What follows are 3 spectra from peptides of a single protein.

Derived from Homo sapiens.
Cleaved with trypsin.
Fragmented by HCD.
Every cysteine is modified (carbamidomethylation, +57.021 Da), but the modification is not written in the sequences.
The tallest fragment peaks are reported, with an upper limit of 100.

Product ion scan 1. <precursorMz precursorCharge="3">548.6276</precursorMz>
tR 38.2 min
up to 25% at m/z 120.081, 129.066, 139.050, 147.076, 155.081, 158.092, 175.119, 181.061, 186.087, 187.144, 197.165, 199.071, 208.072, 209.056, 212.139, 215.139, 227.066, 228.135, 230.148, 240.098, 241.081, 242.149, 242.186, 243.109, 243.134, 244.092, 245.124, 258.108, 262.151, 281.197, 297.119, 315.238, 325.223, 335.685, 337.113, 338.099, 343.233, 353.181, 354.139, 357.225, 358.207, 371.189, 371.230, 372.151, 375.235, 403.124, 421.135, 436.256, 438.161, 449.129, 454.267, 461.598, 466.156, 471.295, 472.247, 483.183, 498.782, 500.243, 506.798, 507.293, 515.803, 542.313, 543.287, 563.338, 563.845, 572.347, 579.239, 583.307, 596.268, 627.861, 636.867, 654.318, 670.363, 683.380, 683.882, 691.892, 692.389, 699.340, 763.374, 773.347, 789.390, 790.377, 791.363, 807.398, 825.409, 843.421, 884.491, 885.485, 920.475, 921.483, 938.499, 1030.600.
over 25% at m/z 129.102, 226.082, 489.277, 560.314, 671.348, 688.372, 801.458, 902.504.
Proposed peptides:
1. ENQELKTIQANLSR, 0.99
Identified fragments:
  175.119 y1+
  262.151 y2+
  375.235 y3+
  489.277 y4+
  560.314 y5+
  688.372 y6+
  801.458 y7+
  902.504 y8+
  1030.600 y9+
  515.803 y9++
  572.347 y10++
  636.867 y11++
  244.092 b2+
  372.151 b3+
  843.421 b7+
  158.092 y1-NH3+
  245.124 y2-NH3+
  357.225 y3-H2O+
  358.207 y3-NH3+
  472.247 y4-NH3+
  543.287 y5-NH3+
  670.363 y6-H2O+
  671.348 y6-NH3+
  335.685 y6-H2O++
  884.491 y8-H2O+
  885.485 y8-NH3+
  506.798 y9-H2O++
  507.293 y9-NH3++
  563.338 y10-H2O++
  627.861 y11-H2O++
  691.892 y12-H2O++
  692.389 y12-NH3++
  226.082 b2-H2O+
  227.066 b2-NH3+
  354.139 b3-H2O+
  483.183 b4-H2O+
  596.268 b5-H2O+
  825.409 b7-H2O+
  938.499 b8-H2O+
  186.087 int. AN
  187.144 int. TI-CO
  212.139 int. KT-H2O
  215.139 int. TI
  228.135 int. NL
  230.148 int. KT
  240.098 int. QE-H2O
  242.149 int. IQ
  242.186 int. LK
  243.109 int. NQ
  243.134 int. EL
  258.108 int. QE
  325.223 int. LKT-H2O
  343.233 int. LKT
  353.181 int. QEL-H2O
  371.189 int. QEL
  371.230 int. ELK
  471.295 int. KTIQ
  563.845 y10-H2O++ isotope

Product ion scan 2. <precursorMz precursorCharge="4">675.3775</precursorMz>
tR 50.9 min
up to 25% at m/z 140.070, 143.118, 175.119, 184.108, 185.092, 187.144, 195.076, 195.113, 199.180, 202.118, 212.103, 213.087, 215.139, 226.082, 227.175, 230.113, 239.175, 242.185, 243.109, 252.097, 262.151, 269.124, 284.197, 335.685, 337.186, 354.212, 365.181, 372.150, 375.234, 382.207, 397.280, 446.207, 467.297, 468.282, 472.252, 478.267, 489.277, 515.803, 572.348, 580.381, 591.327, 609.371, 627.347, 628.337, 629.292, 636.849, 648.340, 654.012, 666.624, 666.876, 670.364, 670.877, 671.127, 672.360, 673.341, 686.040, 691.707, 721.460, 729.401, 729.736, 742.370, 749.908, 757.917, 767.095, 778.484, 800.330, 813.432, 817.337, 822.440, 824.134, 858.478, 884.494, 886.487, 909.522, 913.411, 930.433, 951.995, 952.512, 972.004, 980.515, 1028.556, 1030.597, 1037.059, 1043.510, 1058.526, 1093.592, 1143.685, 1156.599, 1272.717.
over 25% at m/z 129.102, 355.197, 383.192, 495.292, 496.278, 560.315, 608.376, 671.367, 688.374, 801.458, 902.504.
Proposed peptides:
1. QTGLLLLGMKENQELKTIQANLSR, 0.99
Identified fragments:
  175.119 y1+
  262.151 y2+
  375.234 y3+
  489.277 y4+
  560.315 y5+
  688.374 y6+
  801.458 y7+
  902.504 y8+
  1030.597 y9+
  515.803 y9++
  1143.685 y10+
  572.348 y10++
  1272.717 y11+
  757.917 y13++
  822.440 y14++
  886.487 y15++
  591.327 y15+++
  980.515 y17++
  654.012 y17+++
  1037.059 y18++
  691.707 y18+++
  1093.592 y19++
  729.401 y19+++
  767.095 y20+++
  230.113 b2+
  472.252 y4-NH3+
  670.364 y6-H2O+
  335.685 y6-H2O++
  884.494 y8-H2O+
  813.432 y14-H2O++
  972.004 y17-NH3++
  1028.556 y18-NH3++
  212.103 b2-H2O+
  213.087 b2-NH3+
  269.124 b3-H2O+
  382.207 b4-H2O+
  383.192 b4-NH3+
  495.292 b5-H2O+
  496.278 b5-NH3+
  608.376 b6-H2O+
  721.460 b7-H2O+
  778.484 b8-H2O+
  909.522 b9-H2O+
  202.118 a2+
  670.877 prec-H2O++++
  671.127 prec-NH3++++
  187.144 int. TI-CO
  199.180 int. LL-CO
  215.139 int. TI
  227.175 int. LL
  242.185 int. LK
  243.109 int. NQ
  284.197 int. GLL
  372.150 int. ENQ
  397.280 int. GLLL
  446.207 int. GMKE
  729.736 y19+++ isotope

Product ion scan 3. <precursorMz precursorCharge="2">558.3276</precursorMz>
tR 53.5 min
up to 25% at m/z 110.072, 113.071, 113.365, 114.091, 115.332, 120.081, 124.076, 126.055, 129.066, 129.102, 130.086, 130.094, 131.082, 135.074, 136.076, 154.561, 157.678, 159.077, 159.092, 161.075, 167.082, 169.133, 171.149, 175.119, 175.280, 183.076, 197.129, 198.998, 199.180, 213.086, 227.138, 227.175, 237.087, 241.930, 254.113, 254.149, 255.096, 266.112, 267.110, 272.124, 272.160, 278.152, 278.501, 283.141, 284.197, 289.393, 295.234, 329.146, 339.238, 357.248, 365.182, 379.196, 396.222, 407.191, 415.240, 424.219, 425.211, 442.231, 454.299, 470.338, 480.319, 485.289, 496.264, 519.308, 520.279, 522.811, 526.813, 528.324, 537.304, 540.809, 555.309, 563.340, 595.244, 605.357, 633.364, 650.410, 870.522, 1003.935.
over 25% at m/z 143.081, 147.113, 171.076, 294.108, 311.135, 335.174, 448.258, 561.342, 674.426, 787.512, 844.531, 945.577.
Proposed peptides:
1. (ac)-QTGLLLLGMK, 0.99
Identified fragments:
  147.113 y1+
  278.152 y2+
  335.174 y3+
  448.258 y4+
  561.342 y5+
  674.426 y6+
  787.512 y7+
  844.531 y8+
  945.577 y9+
  171.076 b1+
  272.124 b2+
  329.146 b3+
  442.231 b4+
  555.309 b5+
  129.102 y1-H2O+
  130.086 y1-NH3+
  254.113 b2-H2O+
  255.096 b2-NH3+
  311.135 b3-H2O+
  424.219 b4-H2O+
  537.304 b5-H2O+
  143.081 a1+
  131.082 int. TG-CO
  159.077 int. TG
  199.180 int. LL-CO
  227.175 int. LL
  254.149 int. TGL-H2O
  272.160 int. TGL
  284.197 int. GLL
  415.240 int. LLGM

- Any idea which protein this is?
  Peroxisomal sarcosine oxidase (PIPOX, Q9P0Z9).

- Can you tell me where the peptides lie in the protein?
  QTGLLLLGMK (89-98), QTGLLLLGMKENQELKTIQANLSR (89-112), ENQELKTIQANLSR (99-112).

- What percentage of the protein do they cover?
  Coverage = 24/390 residues = 6%.